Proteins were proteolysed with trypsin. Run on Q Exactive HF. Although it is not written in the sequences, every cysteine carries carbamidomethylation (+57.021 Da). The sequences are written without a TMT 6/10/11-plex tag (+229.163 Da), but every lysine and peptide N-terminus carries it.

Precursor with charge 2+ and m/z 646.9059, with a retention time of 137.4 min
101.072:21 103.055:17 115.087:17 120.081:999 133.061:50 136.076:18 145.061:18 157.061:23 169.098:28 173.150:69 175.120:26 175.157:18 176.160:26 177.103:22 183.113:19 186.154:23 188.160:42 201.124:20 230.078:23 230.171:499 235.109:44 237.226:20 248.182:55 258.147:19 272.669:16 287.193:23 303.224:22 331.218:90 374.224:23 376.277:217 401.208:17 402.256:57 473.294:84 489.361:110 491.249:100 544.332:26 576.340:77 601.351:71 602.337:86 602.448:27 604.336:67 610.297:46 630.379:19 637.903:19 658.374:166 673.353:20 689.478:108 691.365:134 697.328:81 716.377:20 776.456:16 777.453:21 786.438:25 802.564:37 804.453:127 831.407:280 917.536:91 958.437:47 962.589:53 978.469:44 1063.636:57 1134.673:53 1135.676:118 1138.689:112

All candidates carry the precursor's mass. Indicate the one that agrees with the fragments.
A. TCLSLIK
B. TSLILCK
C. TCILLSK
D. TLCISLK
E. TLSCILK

Which one? A, TCLSLIK. Tally of matched b and y ions: 12 for A, 4 for B, 8 for C, 8 for D and 8 for E.

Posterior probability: 99%
Peak identities:
whole tag	230.171
a1	303.224
b1	331.218
y1	376.277
y6-NH3^2+	473.294
y2	489.361
b2	491.249
a3	576.340
y3	602.448
b3	604.336
parent-H2O^2+	637.903
b4-H2O	673.353
y4	689.478
b4	691.365
a5	776.456
b5-H2O	786.438
y5	802.564
b5	804.453
b6	917.536
y6	962.589
Probably mixed in: GSLGGGFSSGGFSGGSFSR, charge 3, m/z 646.32; its peaks: y1 175.120, b2 374.224, b4 544.332, b5 601.351, y6 610.297, b6 658.374, y7 697.328, y10 958.437